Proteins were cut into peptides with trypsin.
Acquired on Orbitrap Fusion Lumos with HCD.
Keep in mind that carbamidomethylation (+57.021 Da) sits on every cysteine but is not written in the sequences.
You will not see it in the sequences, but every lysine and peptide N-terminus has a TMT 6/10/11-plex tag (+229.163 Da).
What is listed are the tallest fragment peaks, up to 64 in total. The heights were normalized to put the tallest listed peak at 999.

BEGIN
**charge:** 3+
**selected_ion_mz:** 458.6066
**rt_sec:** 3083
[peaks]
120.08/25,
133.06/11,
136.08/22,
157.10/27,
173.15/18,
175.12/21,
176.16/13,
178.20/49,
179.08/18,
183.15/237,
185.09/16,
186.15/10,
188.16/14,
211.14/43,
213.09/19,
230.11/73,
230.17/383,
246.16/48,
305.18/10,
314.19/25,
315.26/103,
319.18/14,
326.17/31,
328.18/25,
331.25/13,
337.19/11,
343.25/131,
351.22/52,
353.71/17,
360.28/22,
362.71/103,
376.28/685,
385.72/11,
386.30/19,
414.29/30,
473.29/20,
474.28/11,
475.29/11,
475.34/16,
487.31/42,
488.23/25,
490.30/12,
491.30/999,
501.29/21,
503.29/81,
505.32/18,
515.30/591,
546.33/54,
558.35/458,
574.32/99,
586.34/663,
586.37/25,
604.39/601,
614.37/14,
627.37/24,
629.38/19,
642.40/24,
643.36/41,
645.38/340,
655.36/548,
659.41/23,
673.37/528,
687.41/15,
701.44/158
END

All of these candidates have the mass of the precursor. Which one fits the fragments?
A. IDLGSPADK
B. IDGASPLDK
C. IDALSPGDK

Option: B; peptide: IDGASPLDK. b and y ions matched: 4 for A, 10 for B and 6 for C.

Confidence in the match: confident, 99%
Peaks accounted for:
- 376.28: y1
- 491.30: y2
- 246.16: y2++
- 604.39: y3
- 701.44: y4
- 351.22: y4++
- 343.25: b1
- 515.30: b3
- 586.34: b4
- 673.37: b5
- 473.29: y2-H2O
- 474.28: y2-NH3
- 586.37: y3-H2O
- 655.36: b5-H2O
- 315.26: a1
- 487.31: a3
- 558.35: a4
- 645.38: a5
- 687.41: precursor++
- 157.10: internal SP-CO
- 183.15: internal PL-CO
- 185.09: internal SP
- 211.14: internal PL
- 326.17: internal PLD
- 230.17: tag ion